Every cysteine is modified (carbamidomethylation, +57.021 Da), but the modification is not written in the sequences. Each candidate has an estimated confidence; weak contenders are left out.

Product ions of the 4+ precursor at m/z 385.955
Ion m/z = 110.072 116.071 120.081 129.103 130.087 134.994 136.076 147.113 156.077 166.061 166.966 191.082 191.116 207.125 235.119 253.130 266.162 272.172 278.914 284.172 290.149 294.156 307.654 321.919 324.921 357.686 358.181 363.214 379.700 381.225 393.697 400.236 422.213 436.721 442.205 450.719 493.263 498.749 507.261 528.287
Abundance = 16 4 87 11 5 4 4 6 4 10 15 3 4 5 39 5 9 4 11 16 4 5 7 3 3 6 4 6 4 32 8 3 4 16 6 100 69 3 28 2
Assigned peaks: 147.113 [y1]; 284.172 [y2]; 381.225 [y3]; 191.116 [y3 2+]; 307.654 [b5 2+]; 358.181 [b6 2+]; 393.697 [b7 2+]; 450.719 [b8 2+]; 507.261 [b9 2+]; 129.103 [y1-H2O]; 130.087 [y1-NH3]; 266.162 [y2-H2O]; 363.214 [y3-H2O]; 442.205 [b8-NH3 2+]; 498.749 [b9-NH3 2+]; 207.125 [int PH-CO]; 235.119 [int PH]; 110.072 [immonium H]; 120.081 [immonium F]
Candidate sequences:
  GERRDTANLFPHK, probability 99%
Modified residues: none | Theoretical neutral mass: 1539.7906 Da | Intensity explained: 68% | Backbone bonds with an ion: 8 of 12 | Stretches of unproven order: G1-D5

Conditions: Taxonomy: Mus musculus. The study asks how the mRNA-binding protein CLUH organises mitochondrial metabolism in liver cells in response to nutrients. Label-free proteomics compared primary hepatocytes from liver-specific Cluh knockout mice and wild-type littermates, under basal glucose-rich medium and after 2 h of HBSS starvation. The sample: material: primary hepatocytes; genotype: liver-specific Cluh knockout. Proteolysis: trypsin. Mass spectrometer Q Exactive, fragmentation HCD.